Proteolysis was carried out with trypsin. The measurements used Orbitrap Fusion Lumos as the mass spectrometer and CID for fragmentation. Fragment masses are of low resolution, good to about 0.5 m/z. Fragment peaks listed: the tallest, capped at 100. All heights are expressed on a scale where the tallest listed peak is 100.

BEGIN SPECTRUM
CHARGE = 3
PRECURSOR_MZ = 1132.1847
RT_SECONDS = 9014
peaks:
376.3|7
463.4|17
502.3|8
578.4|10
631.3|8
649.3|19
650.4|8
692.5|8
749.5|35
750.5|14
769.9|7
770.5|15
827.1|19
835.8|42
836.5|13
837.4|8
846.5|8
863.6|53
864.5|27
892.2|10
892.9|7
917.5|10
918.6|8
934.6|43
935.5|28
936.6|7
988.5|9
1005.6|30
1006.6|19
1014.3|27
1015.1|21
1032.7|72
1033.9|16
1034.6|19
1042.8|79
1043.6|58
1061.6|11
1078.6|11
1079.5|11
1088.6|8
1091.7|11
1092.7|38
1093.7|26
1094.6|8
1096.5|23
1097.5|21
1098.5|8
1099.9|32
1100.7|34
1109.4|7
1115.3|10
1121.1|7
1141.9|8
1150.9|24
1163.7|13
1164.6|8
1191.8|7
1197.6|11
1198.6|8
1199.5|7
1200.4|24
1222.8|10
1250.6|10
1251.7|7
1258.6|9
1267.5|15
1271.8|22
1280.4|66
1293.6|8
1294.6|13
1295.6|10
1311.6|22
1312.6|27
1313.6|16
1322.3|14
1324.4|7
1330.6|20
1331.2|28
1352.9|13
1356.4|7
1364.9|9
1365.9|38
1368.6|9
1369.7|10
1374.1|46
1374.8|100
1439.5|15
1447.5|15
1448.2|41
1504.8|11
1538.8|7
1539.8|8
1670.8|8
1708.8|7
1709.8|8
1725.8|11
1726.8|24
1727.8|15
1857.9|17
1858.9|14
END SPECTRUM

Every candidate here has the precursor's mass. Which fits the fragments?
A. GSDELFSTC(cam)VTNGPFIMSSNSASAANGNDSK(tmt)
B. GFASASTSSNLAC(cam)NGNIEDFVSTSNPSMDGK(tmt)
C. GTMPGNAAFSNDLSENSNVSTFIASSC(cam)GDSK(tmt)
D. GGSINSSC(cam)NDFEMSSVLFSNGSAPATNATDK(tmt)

A
b and y ions matched: 31 for A, 8 for B, 7 for C and 2 for D.

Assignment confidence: very strong
Peak identities: y1 (376.3); y2 (463.4); b5 (502.3); y3 (578.4); b6-H2O (631.3); b6 (649.3); b6 M+1 (650.4); y4 (692.5); y5 (749.5); y5 M+1 (750.5); y14^2 (769.9); y15^2 (835.8); y6-NH3 (846.5); y6 (863.6); y6 M+1 (864.5); y16^2 (892.2); y7-NH3 (917.5); y7-NH3 M+1 (918.6); y7 (934.6); y7 M+1 (935.5); y8 (1005.6); y8 M+1 (1006.6); y18^2 (1014.3); y19^2 (1042.8); b10-H2O (1078.6); y9 (1092.7); y9 M+1 (1093.7); b10 (1096.5); y20^2 (1099.9); y10 (1163.7); y10 M+1 (1164.6); b11 (1197.6); b11 M+1 (1198.6); y11 (1250.6); y11 M+1 (1251.7); b12-H2O (1293.6); b12-NH3 (1294.6); b12-NH3 M+1 (1295.6); b12 (1311.6); y12 or y25-H2O^2 (1364.9); b13 (1368.6); y25^2 (1374.1); y26^2 (1447.5); y14 (1538.8); y14 M+1 (1539.8); b16-NH3 (1708.8); b16-NH3 M+1 (1709.8); b16 (1725.8)